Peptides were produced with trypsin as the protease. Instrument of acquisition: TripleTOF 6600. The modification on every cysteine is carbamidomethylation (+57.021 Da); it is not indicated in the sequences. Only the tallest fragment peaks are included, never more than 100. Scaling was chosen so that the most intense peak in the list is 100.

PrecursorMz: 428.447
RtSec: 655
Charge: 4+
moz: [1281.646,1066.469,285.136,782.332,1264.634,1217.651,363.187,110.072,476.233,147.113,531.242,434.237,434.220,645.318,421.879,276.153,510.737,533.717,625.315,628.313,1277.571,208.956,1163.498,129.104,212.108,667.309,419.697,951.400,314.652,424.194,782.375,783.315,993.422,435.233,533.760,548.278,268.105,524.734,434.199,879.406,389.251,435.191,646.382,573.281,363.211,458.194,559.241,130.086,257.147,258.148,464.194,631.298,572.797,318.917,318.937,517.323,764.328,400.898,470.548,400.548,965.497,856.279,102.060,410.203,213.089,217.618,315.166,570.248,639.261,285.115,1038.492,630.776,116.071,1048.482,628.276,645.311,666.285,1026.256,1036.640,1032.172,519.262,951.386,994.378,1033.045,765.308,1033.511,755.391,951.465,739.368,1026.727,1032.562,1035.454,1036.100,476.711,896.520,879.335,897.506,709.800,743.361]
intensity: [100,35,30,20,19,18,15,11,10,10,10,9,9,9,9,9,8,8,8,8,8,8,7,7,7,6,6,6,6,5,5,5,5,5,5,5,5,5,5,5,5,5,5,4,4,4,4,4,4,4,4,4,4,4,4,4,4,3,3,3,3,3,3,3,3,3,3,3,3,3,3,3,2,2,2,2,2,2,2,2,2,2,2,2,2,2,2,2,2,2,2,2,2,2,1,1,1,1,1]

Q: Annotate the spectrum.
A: [(147.113, "y1"), (276.153, "y2"), (363.187, "y3"), (434.220, "y4"), (217.618, "y4^2"), (548.278, "y5"), (645.318, "y6"), (782.375, "y14^2"), (285.136, "b2"), (625.315, "b5"), (739.368, "b6"), (951.400, "b8"), (476.233, "b8^2"), (1066.469, "b9"), (533.717, "b9^2"), (1163.498, "b10"), (1277.571, "b11"), (639.261, "b11^2"), (129.104, "y1-H2O"), (130.086, "y1-NH3"), (258.148, "y2-H2O"), (531.242, "y5-NH3"), (628.276, "y6-NH3"), (314.652, "y6-NH3^2"), (410.203, "b7-NH3^2"), (1048.482, "b9-H2O"), (524.734, "b9-H2O^2"), (630.776, "b11-NH3^2"), (666.285, "b12-NH3^2"), (709.800, "b13-NH3^2"), (257.147, "a2"), (424.194, "precursor-NH3^4"), (667.309, "internal PDKNPD"), (110.072, "imm H")]

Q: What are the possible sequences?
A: FHPDKNPDDPNASEK
Certainty: almost certain

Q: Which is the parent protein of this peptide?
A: J domain-containing protein (T265_01420, A0A075A9W1), residues 91 to 105; it is shared, with other genes numbering 1.